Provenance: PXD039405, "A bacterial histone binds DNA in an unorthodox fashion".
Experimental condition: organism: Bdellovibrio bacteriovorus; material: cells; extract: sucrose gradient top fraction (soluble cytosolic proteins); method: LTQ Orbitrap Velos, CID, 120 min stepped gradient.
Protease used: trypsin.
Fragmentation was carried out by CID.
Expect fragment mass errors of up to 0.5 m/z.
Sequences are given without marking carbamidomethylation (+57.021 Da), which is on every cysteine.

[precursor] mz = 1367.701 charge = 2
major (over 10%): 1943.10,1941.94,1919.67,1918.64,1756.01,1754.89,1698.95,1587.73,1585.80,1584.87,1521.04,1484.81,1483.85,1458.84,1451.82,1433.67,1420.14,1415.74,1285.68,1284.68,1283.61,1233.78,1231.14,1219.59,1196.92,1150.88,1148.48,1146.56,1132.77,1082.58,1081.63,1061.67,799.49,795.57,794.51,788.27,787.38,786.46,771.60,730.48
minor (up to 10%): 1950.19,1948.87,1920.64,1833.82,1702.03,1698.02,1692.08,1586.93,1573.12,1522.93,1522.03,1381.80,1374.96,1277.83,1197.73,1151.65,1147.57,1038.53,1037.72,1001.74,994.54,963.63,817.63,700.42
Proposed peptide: SPIYVGTVYGITTVSDSSISSLVNM[Oxidation]K, very likely, 90%
Elemental formula: C120H196N28O42S; Matched intensity: 51%; Bonds covered: 9 of 25
Marked peaks:
b7-H2O+ 700.42
y7+ 794.51
y7+ M+1 795.57
b8-H2O+ 799.49
b8+ 817.63
y9+ 994.54
b10+ 1037.72
b10+ M+1 1038.53
y10+ 1081.63
y10+ M+1 1082.58
b11-H2O+ 1132.77
b12-H2O+ 1233.78
y12+ 1283.61
y12+ M+1 1284.68
b14+ 1451.82
y14+ 1483.85
y14+ M+1 1484.81
y15+ 1584.87
y15+ M+1 1585.80
y16+ 1698.02
y17+ 1754.89
y17+ M+1 1756.01